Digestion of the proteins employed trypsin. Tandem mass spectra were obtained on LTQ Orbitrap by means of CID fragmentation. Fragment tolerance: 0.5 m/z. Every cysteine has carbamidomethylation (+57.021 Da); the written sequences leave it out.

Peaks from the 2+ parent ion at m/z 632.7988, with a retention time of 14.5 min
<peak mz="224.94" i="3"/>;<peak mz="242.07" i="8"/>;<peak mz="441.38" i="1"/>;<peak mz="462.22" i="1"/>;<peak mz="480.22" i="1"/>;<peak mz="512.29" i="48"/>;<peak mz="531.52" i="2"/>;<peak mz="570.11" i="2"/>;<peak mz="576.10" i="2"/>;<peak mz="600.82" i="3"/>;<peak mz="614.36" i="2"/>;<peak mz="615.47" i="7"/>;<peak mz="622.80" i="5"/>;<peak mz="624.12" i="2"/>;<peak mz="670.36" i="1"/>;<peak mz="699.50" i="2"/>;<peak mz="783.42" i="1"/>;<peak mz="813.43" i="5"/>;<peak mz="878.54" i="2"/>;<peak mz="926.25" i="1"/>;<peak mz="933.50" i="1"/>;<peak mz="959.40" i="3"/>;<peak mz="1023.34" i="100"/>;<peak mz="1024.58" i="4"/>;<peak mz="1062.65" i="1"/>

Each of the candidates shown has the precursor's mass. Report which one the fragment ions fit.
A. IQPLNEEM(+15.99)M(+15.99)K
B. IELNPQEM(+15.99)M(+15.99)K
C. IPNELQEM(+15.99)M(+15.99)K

Answer: A

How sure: 0.99
Matched peaks:
b2-NH3: 224.94
b2: 242.07
y8^2: 512.29
y9^2: 576.10
y6: 813.43
y8: 1023.34